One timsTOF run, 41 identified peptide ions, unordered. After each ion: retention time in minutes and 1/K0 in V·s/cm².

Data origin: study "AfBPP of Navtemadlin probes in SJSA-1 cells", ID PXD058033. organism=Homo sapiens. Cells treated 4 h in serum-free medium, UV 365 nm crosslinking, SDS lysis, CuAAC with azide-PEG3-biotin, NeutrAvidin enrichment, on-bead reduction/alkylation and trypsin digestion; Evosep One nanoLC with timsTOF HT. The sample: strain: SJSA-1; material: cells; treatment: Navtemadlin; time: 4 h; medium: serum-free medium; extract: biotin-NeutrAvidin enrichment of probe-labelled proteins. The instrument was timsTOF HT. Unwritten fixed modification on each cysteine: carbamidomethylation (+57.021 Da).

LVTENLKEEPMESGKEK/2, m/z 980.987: 6.8 min, 1/K0 1.205
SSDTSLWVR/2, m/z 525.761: 8.7 min, 1/K0 0.886
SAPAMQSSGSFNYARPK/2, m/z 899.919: 7.4 min, 1/K0 1.235
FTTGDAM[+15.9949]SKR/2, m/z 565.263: 2.9 min, 1/K0 0.925
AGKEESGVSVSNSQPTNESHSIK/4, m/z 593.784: 4.5 min, 1/K0 0.892
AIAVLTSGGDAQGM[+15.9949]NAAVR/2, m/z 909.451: 9.2 min, 1/K0 1.145
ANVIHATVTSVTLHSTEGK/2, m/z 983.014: 8.3 min, 1/K0 1.261
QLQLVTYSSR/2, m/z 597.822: 9.5 min, 1/K0 0.945
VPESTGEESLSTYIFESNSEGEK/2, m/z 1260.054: 15.0 min, 1/K0 1.268
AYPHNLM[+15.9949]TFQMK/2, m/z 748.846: 8.4 min, 1/K0 1.052
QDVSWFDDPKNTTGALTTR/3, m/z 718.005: 13.1 min, 1/K0 0.936
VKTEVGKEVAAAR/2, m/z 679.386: 4.3 min, 1/K0 0.999
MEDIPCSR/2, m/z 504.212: 5.6 min, 1/K0 0.876
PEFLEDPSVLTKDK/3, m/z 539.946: 11.9 min, 1/K0 0.878
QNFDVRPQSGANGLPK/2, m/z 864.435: 7.9 min, 1/K0 1.125
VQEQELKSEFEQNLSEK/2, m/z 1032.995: 9.5 min, 1/K0 1.241
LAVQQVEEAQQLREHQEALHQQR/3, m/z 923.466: 8.2 min, 1/K0 1.150
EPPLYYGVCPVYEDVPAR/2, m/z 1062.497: 15.4 min, 1/K0 1.253
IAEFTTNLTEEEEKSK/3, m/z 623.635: 9.3 min, 1/K0 0.901
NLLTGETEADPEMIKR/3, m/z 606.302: 9.6 min, 1/K0 0.943
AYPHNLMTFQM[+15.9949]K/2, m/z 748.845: 8.4 min, 1/K0 1.056
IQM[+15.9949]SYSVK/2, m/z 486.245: 4.8 min, 1/K0 0.863
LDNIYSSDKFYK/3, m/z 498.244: 9.2 min, 1/K0 0.857
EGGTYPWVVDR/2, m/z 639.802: 11.6 min, 1/K0 0.949
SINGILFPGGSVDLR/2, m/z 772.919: 17.7 min, 1/K0 1.075
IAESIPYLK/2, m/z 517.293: 11.5 min, 1/K0 0.866
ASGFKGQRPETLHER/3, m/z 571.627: 4.0 min, 1/K0 0.888
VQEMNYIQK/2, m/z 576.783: 7.0 min, 1/K0 0.924
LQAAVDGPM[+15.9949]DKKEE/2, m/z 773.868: 4.5 min, 1/K0 1.096
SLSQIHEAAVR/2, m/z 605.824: 5.9 min, 1/K0 0.955
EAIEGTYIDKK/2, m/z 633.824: 5.9 min, 1/K0 0.968
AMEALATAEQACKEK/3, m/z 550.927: 7.7 min, 1/K0 0.917
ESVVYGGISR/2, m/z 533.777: 7.5 min, 1/K0 0.893
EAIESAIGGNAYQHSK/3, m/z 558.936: 7.5 min, 1/K0 0.867
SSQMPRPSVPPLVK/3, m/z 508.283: 9.5 min, 1/K0 0.906
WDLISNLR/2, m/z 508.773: 15.8 min, 1/K0 0.896
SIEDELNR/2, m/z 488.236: 7.5 min, 1/K0 0.861
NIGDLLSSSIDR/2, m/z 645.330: 15.3 min, 1/K0 0.978
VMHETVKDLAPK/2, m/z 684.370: 6.3 min, 1/K0 1.031
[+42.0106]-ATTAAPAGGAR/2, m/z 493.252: 4.1 min, 1/K0 0.885
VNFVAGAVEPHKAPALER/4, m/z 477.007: 9.4 min, 1/K0 0.857